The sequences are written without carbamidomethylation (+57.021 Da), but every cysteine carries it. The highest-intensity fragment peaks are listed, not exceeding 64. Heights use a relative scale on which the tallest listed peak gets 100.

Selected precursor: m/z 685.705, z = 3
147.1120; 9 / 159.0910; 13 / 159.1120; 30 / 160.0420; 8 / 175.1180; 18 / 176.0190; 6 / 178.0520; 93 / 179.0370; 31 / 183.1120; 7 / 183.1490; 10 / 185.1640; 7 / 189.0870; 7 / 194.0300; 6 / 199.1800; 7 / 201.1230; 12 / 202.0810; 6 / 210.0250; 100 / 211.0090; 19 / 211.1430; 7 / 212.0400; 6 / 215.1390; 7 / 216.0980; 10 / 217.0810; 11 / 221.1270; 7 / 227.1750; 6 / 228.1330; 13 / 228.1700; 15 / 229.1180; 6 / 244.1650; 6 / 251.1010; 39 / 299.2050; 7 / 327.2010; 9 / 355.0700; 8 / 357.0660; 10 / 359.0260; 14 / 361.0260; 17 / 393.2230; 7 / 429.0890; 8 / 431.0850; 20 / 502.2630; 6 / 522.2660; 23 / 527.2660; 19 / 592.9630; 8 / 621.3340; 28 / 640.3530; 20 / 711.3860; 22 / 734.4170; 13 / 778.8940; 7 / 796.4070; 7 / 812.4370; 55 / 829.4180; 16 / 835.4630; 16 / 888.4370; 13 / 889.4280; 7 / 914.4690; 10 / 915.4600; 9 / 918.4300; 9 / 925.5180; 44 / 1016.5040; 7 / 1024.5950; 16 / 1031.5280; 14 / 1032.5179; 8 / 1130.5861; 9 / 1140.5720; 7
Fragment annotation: 812.4370 y7 | 925.5180 y8 | 711.3860 y6 | 640.3530 y5 | 527.2660 y4 | 175.1180 y1 | 829.4180 y15 2+ | 1024.5950 y9 | 228.1700 b2 | 1031.5280 b10 | 914.4690 y17 2+ | 918.4300 b9 | 1130.5861 b11 | 211.1430 b2-NH3 | 299.2050 b3 | 778.8940 y14 2+
Sequence: VKAVTSGDCLVITALTHNR - 99%
Modifications: only the fixed ones
Molecular formula: C87H151N27O28S
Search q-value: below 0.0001
Measured neutral mass: 2054.093 Da
Order taken from the database: V1-K2, S6-C9, T16-N18

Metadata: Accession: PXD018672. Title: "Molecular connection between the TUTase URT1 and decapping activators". The specimen is from Arabidopsis thaliana. The proteins underwent trypsin digestion.